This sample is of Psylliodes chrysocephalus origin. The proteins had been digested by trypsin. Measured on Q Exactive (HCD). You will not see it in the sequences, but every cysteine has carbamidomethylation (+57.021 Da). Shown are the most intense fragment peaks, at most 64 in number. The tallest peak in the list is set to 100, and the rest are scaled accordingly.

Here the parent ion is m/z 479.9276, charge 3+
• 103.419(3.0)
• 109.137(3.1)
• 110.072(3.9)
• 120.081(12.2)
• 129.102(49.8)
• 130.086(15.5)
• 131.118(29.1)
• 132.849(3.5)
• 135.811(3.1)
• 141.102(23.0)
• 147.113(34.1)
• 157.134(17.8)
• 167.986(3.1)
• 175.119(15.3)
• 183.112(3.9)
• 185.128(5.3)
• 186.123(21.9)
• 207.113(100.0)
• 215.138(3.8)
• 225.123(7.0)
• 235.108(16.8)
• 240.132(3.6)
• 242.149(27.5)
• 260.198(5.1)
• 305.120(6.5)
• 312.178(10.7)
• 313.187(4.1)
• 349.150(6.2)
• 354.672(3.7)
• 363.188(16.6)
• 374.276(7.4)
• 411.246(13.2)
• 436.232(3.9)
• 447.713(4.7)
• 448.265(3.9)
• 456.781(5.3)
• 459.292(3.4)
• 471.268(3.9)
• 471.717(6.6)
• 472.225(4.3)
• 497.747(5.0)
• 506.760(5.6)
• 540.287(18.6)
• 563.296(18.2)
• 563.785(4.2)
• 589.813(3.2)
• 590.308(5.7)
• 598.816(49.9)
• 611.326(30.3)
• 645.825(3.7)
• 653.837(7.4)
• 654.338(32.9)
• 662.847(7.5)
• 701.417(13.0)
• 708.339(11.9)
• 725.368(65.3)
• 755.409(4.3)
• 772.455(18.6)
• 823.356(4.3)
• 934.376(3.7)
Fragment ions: imm H 110.07, y1-H2O+ 129.10, y1-NH3+ 130.09, y1+ 147.11, b2-NH3+ 225.12, b2+ 242.15, b3+ 313.19, y3+ 374.28, y8-H2O++ 497.75, y8++ 506.76, y9++ 563.30, y10-H2O++ 589.81, y10-NH3++ 590.31, y10++ 598.82, y11-H2O++ 653.84, y11-NH3++ 654.34, y11++ 662.85, y6+ 755.41
First choice: LQALEQHEDVKK, 99%
Modifications: none; Elemental formula: C62H104N18O21; Share of listed intensity explained: 35%; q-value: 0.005; From protein: Titin (PSYICH_LOCUS13344, A0A9P0D1M7); Protein's organism: Psylliodes chrysocephalus